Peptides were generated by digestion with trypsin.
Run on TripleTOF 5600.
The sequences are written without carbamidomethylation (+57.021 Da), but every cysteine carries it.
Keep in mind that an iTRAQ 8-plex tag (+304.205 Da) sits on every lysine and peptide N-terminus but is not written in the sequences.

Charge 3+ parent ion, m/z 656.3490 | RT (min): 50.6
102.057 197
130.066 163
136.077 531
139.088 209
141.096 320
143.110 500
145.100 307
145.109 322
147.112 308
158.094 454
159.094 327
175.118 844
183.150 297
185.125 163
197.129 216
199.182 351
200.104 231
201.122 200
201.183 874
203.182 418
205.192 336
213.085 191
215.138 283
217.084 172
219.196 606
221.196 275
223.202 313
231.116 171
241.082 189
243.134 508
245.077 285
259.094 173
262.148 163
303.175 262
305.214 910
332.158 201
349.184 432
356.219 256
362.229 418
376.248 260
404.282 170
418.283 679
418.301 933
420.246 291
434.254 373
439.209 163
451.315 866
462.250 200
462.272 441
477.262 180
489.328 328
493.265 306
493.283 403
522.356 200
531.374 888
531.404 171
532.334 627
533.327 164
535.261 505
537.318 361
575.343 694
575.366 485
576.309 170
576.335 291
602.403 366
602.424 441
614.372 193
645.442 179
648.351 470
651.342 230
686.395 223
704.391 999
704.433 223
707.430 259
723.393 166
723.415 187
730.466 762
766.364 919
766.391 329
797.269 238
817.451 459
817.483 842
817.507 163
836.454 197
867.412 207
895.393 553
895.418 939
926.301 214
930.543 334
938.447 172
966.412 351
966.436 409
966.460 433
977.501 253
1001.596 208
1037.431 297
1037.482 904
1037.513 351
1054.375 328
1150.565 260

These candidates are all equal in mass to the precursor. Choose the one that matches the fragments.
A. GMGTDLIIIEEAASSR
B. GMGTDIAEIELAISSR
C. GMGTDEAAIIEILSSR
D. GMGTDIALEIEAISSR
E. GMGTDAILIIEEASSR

C, GMGTDEAAIIEILSSR.

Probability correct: 0.99
Fragment assignments: [(704.391, "y(6)"), (895.418, "b(6)"), (766.364, "b(5)"), (305.214, "tag ion"), (1037.482, "b(8)"), (175.118, "y(1)"), (817.483, "y(7)"), (575.343, "y(5)"), (158.094, "y(1)-NH3"), (462.272, "y(4)"), (966.460, "b(7)"), (349.184, "y(3)"), (362.229, "b(1)"), (493.283, "b(2)"), (1150.565, "b(9)"), (356.219, "int(IIE)"), (651.342, "b(4)"), (686.395, "y(6)-H2O"), (1001.596, "y(9)"), (867.412, "a(6)"), (332.158, "y(3)-NH3"), (938.447, "a(7)"), (262.148, "y(2)")]